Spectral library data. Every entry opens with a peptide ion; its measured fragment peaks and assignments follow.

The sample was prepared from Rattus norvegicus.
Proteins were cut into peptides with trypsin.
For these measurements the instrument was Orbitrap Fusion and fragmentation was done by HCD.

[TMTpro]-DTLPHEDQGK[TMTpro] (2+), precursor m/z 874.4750
  173.149:3
  173.497:6
  173.502:5
  230.170:41
  232.177:8
  233.180:11
  235.119:19 <int PH>
  248.194:3
  305.214:25 <intact tag>
  322.241:4
  348.256:6
  364.161:9 <int PHE>
  382.135:4 <int HED>
  388.288:10
  420.241:70 <b1>
  451.320:28 <y1>
  477.263:11
  479.188:15 <int PHED>
  493.294:15 <a2>
  503.278:12 <b2-H2O>
  508.341:34 <y2>
  509.268:17 <y6^2+>
  514.260:3
  520.286:4
  521.289:84 <b2>
  548.372:25
  548.787:3 <y7-H2O^2+>
  556.779:3 <b7^2+>
  557.794:16 <y7^2+>
  562.352:5
  579.252:3
  588.367:5
  590.347:15
  606.378:46 <a3>
  607.247:8 <int PHEDQ>
  616.362:16 <b3-H2O>
  617.394:3
  618.389:6 <y3-H2O>
  619.373:18 <y3-NH3>
  622.337:12
  628.341:4
  633.369:3
  634.373:100 <b3>
  636.400:44 <y3>
  664.268:5 <int PHEDQG>
  693.374:8
  700.431:6
  702.845:6
  725.351:3
  731.425:6 <b4>
  734.400:4 <y4-NH3>
  736.415:3
  751.426:35 <y4>
  764.411:16
  803.457:4
  810.375:7
  816.465:10
  825.469:4
  830.402:3
  834.476:5
  840.490:7 <a5>
  842.506:4
  862.460:5 <y5-H2O>
  865.471:7 <parent-H2O^2+>
  868.484:14 <b5>
  868.521:5
  880.469:32 <y5>
  885.417:7
  932.500:4
  937.421:4
  953.442:5
  954.445:10
  957.455:8
  958.455:8
  959.462:14
  969.532:5 <a6>
  997.526:13 <b6>
  1017.528:18 <y6>
  1096.568:7 <y7-H2O>
  1097.555:4 <y7-NH3>
  1112.554:26 <b7>
  1114.581:99 <y7>
  1174.598:3
  1227.666:5 <y8>
  1240.612:6 <b8>
  1297.634:3 <b9>
  1315.645:4
  1328.713:11 <y9>
  1518.785:4
  1569.799:4
  1570.795:4
  1573.805:4
  1574.804:4
  1575.809:5
  1586.813:6
  1587.809:19
  1590.821:16
  1591.823:19
  1592.829:21
  1593.829:22
Est. probability: 99%

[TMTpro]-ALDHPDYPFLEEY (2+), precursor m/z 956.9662
  120.081:12 <imm F>
  136.076:13 <imm Y>
  173.497:10
  173.502:16
  175.119:7
  182.081:9 <y1>
  183.149:14
  185.092:9
  199.181:7
  211.144:17
  213.087:20
  217.133:23
  230.170:23
  231.097:5
  232.177:5
  233.180:13
  235.119:6
  243.134:8
  245.128:40
  253.093:9
  259.092:5
  261.124:4
  261.159:4
  293.113:11 <y2-H2O>
  305.214:31 <intact tag>
  322.176:5
  323.225:25
  332.135:5
  348.155:12
  348.256:9 <a1>
  357.217:4
  358.212:19 <int PFL>
  358.734:7
  371.214:39
  372.177:6 <int LEE>
  376.150:17 <int PDY>
  376.251:14 <b1>
  388.288:10
  407.265:6
  418.298:7
  420.241:6
  426.234:9
  433.273:15
  451.320:47
  468.249:11 <b6-H2O^2+>
  473.202:5 <int PDYP>
  475.320:7
  477.254:100 <b6^2+>
  487.255:13 <int PFLE>
  489.335:8 <b2>
  506.362:5
  513.208:4 <int HPDY>
  520.305:16
  535.782:6
  544.788:55
  548.372:7
  549.779:6 <b7-H2O^2+>
  558.785:56 <b7^2+>
  566.346:15
  583.296:4
  592.276:6
  604.362:78 <b3>
  605.392:4
  607.312:39 <b8^2+>
  616.296:6 <int PFLEE>
  620.270:5 <int PDYPF>
  649.347:8
  666.849:15
  668.032:4
  671.841:5 <b9-H2O^2+>
  680.846:20 <b9^2+>
  692.027:32
  692.361:29
  692.694:6
  702.446:4
  713.425:20 <a4>
  716.425:5
  729.410:16
  733.357:5 <int PDYPFL>
  737.387:6 <b10^2+>
  741.421:64 <b4>
  747.384:8
  747.716:4
  753.725:5
  781.751:6
  797.374:6 <y6>
  801.909:9 <b11^2+>
  810.502:4
  811.947:4
  831.454:13
  834.104:7
  847.466:6
  889.440:25
  911.496:14
  953.500:24 <b6>
  1002.524:5
  1037.538:13
  1059.563:5
  1088.568:10 <a7>
  1116.562:12 <b7>
Est. probability: 99%

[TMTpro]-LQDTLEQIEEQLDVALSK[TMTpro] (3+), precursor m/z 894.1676
  120.081:5
  149.011:3
  173.497:12
  173.502:25
  175.006:4
  182.886:3
  195.077:4
  197.129:7
  209.398:4
  214.155:6 <int QI-CO>
  215.102:4 <int DV>
  218.361:4
  226.381:4
  230.170:11
  232.177:4
  233.181:7
  235.949:4
  240.098:27 <int EQ-H2O>
  241.082:14 <int EE-H2O>
  242.150:4 <int QI>
  243.134:16 <int LE>
  248.194:6
  258.108:30 <int EQ>
  259.092:7 <int EE>
  274.898:4
  274.932:4
  297.637:3
  305.215:10 <intact tag>
  318.289:4
  323.224:4
  331.466:3
  339.166:9
  340.151:4
  348.257:100
  353.182:10 <int LEQ-H2O>
  357.177:15 <int QLD>
  366.267:14
  367.722:5
  369.140:14
  371.193:13 <int LEQ>
  372.176:4 <int IEE>
  372.715:4
  381.720:11
  388.288:3
  403.378:4
  415.260:7
  418.299:17 <b1>
  420.187:4
  428.223:5
  429.256:32
  438.262:23
  450.316:4
  451.320:62 <y1>
  468.207:3
  469.070:4
  482.225:6
  493.776:4
  500.235:8 <int EQIE>
  502.783:37
  530.857:4
  538.352:88 <y2>
  546.356:5 <b2>
  566.812:13
  589.427:4
  597.251:8
  614.346:4
  615.263:7
  623.354:29
  651.436:49 <y3>
  661.384:27 <b3>
  687.875:5
  704.459:4 <y4-H2O>
  714.440:4
  718.404:5 <y10^2+>
  722.473:49 <y4>
  744.421:12 <b4-H2O>
  761.432:4
  762.432:40 <b4>
  821.542:14 <y5>
  847.524:5 <a5>
  857.505:11 <b5-H2O>
  874.508:5
  875.515:46 <b5>
  876.471:4
  936.568:14 <y6>
  1004.557:43 <b6>
  1014.453:4
  1021.585:5
  1050.651:6
  1104.619:5 <a7>
  1106.434:5
  1114.605:4 <b7-H2O>
  1132.616:56 <b7>
  1135.653:4
  1245.699:26 <b8>
  1374.741:17 <b9>
  1437.288:5
  1503.788:9 <b10>
  1556.168:4
  1833.245:4
Est. probability: 99%